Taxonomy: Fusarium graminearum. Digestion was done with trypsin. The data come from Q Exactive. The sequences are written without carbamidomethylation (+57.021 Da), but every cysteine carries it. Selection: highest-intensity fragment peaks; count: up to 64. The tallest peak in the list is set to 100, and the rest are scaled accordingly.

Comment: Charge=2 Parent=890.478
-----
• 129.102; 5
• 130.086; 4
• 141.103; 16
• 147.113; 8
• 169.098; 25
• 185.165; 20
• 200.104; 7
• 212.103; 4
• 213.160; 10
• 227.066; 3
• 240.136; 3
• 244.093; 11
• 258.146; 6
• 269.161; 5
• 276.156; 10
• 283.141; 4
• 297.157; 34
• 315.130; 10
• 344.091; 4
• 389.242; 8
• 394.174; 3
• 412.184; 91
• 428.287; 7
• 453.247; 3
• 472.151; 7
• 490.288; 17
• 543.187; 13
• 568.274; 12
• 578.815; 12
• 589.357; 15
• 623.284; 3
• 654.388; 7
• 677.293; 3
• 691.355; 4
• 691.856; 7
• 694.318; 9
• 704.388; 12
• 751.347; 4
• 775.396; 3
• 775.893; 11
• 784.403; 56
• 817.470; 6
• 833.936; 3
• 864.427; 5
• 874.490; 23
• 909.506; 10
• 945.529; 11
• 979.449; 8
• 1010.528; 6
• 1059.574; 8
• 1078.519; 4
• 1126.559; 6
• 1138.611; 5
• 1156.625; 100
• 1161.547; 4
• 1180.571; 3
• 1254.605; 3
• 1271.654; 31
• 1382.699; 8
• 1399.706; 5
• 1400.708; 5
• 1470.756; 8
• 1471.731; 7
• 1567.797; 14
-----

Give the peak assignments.
147.113 y1 | 276.156 y2 | 389.242 y3 | 490.288 y4 | 589.357 y5 | 704.388 y6 | 817.470 y7 | 874.490 y8 | 945.529 y9 | 1059.574 y10 | 1156.625 y11 | 578.815 y11 2+ | 1271.654 y12 | 1399.706 y13 | 1470.756 y14 | 1567.797 y15 | 784.403 y15 2+ | 833.936 y16 2+ | 213.160 b2 | 129.102 y1-H2O | 130.086 y1-NH3 | 258.146 y2-H2O | 1138.611 y11-H2O | 1382.699 y13-NH3 | 691.355 y13-H2O 2+ | 775.396 y15-H2O 2+ | 775.893 y15-NH3 2+ | 185.165 a2 | 141.103 int PA-CO | 169.098 int PA | 200.104 int AQ | 212.103 int PN | 244.093 int QD | 283.141 int PNA | 297.157 int PAQ | 315.130 int AQD | 412.184 int PAQD | 453.247 int PNAGL | 568.274 int PNAGLD | 623.284 int PAQDPN | 691.856 y13-H2O 2+ isotope | 1400.708 y13 isotope

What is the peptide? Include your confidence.
#1 IVPAQDPNAGLDVTLEK [99%]

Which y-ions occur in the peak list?
y1, y2, y3, y4, y5, y6, y7, y8, y9, y10, y11, y12, y13, y14, y15 and y16.

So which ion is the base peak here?
m/z: 1156.625 | Ion: y11 | Description: the last 11 residues (PNAGLDVTLEK), charge 1+

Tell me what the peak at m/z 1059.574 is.
Ion y10 is the peak at m/z 1059.574: the last 10 residues (NAGLDVTLEK), charge 1+.